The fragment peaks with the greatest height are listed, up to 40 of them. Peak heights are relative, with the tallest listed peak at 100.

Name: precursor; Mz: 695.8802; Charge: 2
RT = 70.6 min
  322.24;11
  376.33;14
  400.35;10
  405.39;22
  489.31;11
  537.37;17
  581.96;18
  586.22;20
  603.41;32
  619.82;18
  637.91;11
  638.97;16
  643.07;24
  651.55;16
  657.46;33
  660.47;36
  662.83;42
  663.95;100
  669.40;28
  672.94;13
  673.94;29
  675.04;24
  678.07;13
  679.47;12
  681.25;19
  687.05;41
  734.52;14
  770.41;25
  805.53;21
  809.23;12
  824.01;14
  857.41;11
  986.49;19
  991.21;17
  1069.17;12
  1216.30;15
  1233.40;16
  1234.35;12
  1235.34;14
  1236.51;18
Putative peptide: [TMT6plex]-GLWAISETER 99%
Precursor mass error: +0.2 ppm; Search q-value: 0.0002; Observed mass: 1389.746 Da
Assignments: y3 405.39, y6 734.52, y7 805.53, y8 991.21, b2 400.35, b3 586.22, b4 657.46, b5 770.41, b6 857.41, b7 986.49, parent-H2O++ 687.05

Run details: Organism(s): Homo sapiens. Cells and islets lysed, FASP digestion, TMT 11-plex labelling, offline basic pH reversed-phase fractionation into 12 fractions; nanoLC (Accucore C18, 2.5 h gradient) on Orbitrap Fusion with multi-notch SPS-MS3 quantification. Sample conditions: run type: fraction series; material: hiPSC-derived pancreatic endocrine cells and adult pancreatic islets (mixed in TMT pool); extract: basic pH reversed-phase peptide fraction. The peptides result from digestion with trypsin. The instrument in this experiment was Orbitrap Fusion; ions were fragmented by CID. Fragment m/z values are accurate only to about 0.5.